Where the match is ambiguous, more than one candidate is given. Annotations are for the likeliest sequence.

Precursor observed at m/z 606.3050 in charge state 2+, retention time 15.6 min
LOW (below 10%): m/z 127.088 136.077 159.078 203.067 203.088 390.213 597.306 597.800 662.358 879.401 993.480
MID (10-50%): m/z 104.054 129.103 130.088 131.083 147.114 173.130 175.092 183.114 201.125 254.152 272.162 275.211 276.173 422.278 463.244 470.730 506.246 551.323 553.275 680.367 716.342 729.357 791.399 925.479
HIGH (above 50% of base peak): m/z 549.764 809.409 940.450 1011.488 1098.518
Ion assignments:
147.11	y1+
275.21	y2+
422.28	y3+
551.32	y4+
680.37	y5+
809.41	y6+
940.45	y7+
470.73	y7++
1011.49	y8+
506.25	y8++
1098.52	y9+
549.76	y9++
201.13	b2+
272.16	b3+
129.10	y1-H2O+
130.09	y1-NH3+
662.36	y5-H2O+
791.40	y6-H2O+
993.48	y8-H2O+
183.11	b2-H2O+
254.15	b3-H2O+
173.13	a2+
597.31	precursor-H2O++
597.80	precursor-NH3++
131.08	internal SA-CO
159.08	internal SA
175.09	internal AM-CO
203.09	internal AM
276.17	internal FK
104.05	imm M
Proposed sequence: LSAMEEEFKK, 99%
PTMs: none | Molecular formula: C53H86N12O18S | Monoisotopic mass: 1210.5904 Da | Error: +4.2 ppm | Protein: Ribonuclease G (C3Y92_07700, A0A4P6I5T2) | Neutral mass: 1210.595 Da | Order not shown by the fragments: none

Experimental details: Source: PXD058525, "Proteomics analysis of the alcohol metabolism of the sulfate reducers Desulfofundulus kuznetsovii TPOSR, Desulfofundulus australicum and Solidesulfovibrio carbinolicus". The sample: material: cells; genotype: wild type; treatment: electron donor: ethanol; dose: 20 mM; medium: sulfate basal medium with cobalt and vitamin B12; time: mid-exponential phase. Proteolysis: trypsin. Which instrument and fragmentation? Orbitrap Exploris 480 and HCD.